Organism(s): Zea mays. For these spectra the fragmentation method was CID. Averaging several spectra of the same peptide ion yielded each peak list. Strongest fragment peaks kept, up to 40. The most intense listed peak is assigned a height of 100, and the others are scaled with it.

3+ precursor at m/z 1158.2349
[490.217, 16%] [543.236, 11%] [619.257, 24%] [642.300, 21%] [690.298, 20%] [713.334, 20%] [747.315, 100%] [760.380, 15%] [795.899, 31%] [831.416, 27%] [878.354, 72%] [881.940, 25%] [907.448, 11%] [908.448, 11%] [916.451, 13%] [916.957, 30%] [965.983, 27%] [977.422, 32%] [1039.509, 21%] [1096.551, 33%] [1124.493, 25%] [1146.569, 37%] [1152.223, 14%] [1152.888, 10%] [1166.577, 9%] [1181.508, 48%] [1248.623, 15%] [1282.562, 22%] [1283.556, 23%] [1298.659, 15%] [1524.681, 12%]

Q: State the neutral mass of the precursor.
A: (m/z − 1.00728) × 3 = 3471.683 Da.

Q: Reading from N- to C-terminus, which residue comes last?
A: Arginine, symbol R.

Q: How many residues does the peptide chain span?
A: It contains 35 residues.

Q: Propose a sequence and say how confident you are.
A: GEEQVVAPKPEAAAAAAATSVELTGFVMGAEDAER 0.99

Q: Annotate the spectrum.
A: 747.315: y7 | 878.354: y8 | 1181.508: y11 | 1146.569: b24(2+) | 977.422: y9 | 795.899: b17(2+) | 965.983: b21-H2O(2+) | 831.416: b18(2+) | 881.940: b19(2+) | 1124.493: y10 | 619.257: y5 | 1283.556: y12 isotope | 1282.562: y12 | 642.300: b6 | 1039.509: b22(2+) | 690.298: y6 | 713.334: b7 | 490.217: y4 | 760.380: b16(2+) | 1248.623: b26(2+) | 1152.223: prec-H2O(3+) | 916.451: b20-H2O(2+) | 1524.681: y14 | 543.236: b5 | 1166.577: b25-NH3(2+)